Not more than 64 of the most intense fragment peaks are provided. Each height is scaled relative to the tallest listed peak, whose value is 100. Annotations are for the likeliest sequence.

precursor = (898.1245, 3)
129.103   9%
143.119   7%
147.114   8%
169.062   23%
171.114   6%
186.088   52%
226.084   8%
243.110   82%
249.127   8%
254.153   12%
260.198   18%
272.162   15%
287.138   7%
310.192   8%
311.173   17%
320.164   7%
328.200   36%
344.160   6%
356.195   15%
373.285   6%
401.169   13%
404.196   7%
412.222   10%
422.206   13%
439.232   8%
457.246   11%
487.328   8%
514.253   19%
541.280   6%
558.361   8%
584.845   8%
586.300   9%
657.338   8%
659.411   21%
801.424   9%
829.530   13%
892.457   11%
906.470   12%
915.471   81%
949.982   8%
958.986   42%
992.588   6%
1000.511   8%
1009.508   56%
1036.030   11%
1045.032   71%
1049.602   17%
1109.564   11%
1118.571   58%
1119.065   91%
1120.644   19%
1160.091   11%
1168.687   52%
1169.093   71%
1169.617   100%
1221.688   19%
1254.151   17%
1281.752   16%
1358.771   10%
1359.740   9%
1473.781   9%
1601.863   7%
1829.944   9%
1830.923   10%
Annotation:
147.114 y1+ +K
260.198 y2+ +L
373.285 y3+ +I
487.328 y4+ +N
558.361 y5+ +A
659.411 y6+ +T
829.530 y8+ +AV
992.588 y9+ +Y
1049.602 y10+ +G
1120.644 y11+ +A
1221.688 y12+ +T
1358.771 y13+ +H
1473.781 y14+ +D
1601.863 y16+ +GA
801.424 y16++
1829.944 y18+ +PM
915.471 y18++
958.986 y19++ +S
1009.508 y20++ +T
1045.032 y21++ +A
1118.571 y22++ +F
1169.093 y23++ +T
1254.151 y25++ +GL
186.088 b2+ +GQ
243.110 b3+ +G
356.195 b4+ +L
457.246 b5+ +T
129.103 y1-H2O+
906.470 y18-H2O++
949.982 y19-H2O++
1000.511 y20-H2O++
1036.030 y21-H2O++
1109.564 y22-H2O++
1160.091 y23-H2O++
169.062 b2-NH3+
226.084 b3-NH3+
439.232 b5-H2O+
586.300 b6-H2O+
657.338 b7-H2O+
328.200 a4+
892.457 prec-NH3+++
143.119 internal GL-CO
171.114 internal GL
249.127 internal TF
254.153 internal GLT-H2O
272.162 internal GLT
287.138 internal TAN
320.164 internal TFA
1119.065 y22++ iso1
Candidate: GQGLTFATSPMGADHTAGYAVTANILK (confidence 99%)
Mods: none | Monoisotopic mass: 2691.3327 Da | Precursor error: +7.1 ppm | Share of listed intensity explained: 78% | Bond coverage: 22 of 26 | Measured neutral mass: 2691.352 Da

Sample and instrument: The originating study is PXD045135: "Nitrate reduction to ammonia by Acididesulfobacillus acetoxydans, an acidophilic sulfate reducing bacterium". Taxonomy: Acididesulfobacillus acetoxydans. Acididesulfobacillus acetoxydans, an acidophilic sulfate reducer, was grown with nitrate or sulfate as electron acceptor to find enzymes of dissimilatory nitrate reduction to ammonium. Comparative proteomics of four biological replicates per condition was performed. Experimental condition: strain: DSM 29876; material: cells; medium: anoxic basal medium with glycerol and yeast extract; time: mid-exponential phase; treatment: sulfate as electron acceptor (20 mM sulfate). Proteins were subjected to digestion with trypsin. Measured on Orbitrap Exploris 480 (HCD).